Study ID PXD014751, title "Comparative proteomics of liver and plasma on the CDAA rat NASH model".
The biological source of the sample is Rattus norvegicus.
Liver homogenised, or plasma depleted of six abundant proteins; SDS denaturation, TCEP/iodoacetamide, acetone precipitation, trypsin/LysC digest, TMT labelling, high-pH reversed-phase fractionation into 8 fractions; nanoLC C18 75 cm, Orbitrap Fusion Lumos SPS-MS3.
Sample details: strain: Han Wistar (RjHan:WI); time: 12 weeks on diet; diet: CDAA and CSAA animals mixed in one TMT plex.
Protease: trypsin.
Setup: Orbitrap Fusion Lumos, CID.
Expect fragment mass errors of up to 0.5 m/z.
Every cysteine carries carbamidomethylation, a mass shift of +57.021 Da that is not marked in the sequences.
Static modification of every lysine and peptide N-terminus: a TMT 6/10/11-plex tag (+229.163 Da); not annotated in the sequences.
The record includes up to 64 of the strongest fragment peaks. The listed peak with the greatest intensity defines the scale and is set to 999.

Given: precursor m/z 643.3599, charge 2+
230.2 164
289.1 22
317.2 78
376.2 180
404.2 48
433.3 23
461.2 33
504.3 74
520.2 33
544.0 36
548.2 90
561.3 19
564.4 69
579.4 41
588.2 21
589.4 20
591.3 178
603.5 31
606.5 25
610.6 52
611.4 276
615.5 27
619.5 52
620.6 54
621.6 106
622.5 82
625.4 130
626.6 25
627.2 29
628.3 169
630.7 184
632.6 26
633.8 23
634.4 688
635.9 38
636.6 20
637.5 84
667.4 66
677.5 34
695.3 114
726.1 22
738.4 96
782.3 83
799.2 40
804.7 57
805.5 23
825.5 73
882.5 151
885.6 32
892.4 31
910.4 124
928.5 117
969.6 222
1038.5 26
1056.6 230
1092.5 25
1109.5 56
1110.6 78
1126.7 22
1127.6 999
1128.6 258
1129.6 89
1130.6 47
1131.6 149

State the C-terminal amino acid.
Lysine, K.

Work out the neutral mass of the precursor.
1284.705 Da. Working: subtract the proton mass 1.00728 from the m/z, then multiply by 2.

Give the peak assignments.
- 504.3: y(2) +QK
- 591.3: y(3) +S
- 738.4: y(4) +F
- 825.5: y(5) +S
- 882.5: y(6) +G
- 969.6: y(7) +S
- 317.2: b(1) +S
- 404.2: b(2) +S
- 461.2: b(3) +G
- 548.2: b(4) +S
- 695.3: b(5) +F
- 782.3: b(6) +S
- 910.4: b(7) +Q
- 892.4: b(7)-H2O
- 289.1: a(1)
- 433.3: a(3)
- 520.2: a(4)
- 667.4: a(5)
- 376.2: y(1) or a(2)
- 634.4: parent-H2O(2+)

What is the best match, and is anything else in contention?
{"SSGSFSQK": "near certain"}

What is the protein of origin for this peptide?
Alpha-1-inhibitor 3 (A1i3, P14046), residues 1285 to 1292 (other genes whose proteins hold it: 3).